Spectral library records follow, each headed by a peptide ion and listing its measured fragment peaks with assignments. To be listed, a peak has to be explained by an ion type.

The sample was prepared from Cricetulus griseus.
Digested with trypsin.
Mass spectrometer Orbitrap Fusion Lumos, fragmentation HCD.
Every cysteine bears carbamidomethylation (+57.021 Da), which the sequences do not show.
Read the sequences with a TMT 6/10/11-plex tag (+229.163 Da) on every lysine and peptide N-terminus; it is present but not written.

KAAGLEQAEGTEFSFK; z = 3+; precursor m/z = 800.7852
- 120.081 (1056) (immonium F),
- 230.170 (9373) (cleaved tag),
- 258.108 (547) (EQ internal),
- 294.218 (681) (b1++),
- 329.736 (1022) (b2++),
- 365.255 (1423) (b3++),
- 376.276 (6275) (y1),
- 393.766 (4162) (b4++),
- 450.307 (3294) (b5++),
- 514.829 (8002) (b6++),
- 523.344 (6664) (y2),
- 559.434 (603) (a1),
- 578.858 (10000) (b7++),
- 587.428 (2375) (b1),
- 610.376 (6764) (y3),
- 614.377 (3783) (b8++),
- 658.465 (1225) (b2),
- 678.898 (2780) (b9++),
- 707.409 (1552) (b10++),
- 729.502 (1422) (b3),
- 748.927 (834) (b11-H2O++),
- 757.444 (5025) (y4),
- 786.524 (2404) (b4),
- 868.476 (774) (y5-H2O),
- 871.613 (1633) (a5),
- 886.487 (2134) (y5),
- 899.608 (2035) (b5),
- 987.534 (1101) (y6),
- 1000.656 (1095) (a6),
- 1028.650 (3913) (b6),
- 1044.555 (3062) (y7),
- 1128.713 (522) (a7),
- 1155.589 (525) (y8-H2O),
- 1156.708 (1608) (b7),
- 1173.597 (1603) (y8),
- 1227.745 (525) (b8),
- 1244.635 (1143) (y9)
Certainty: 0.99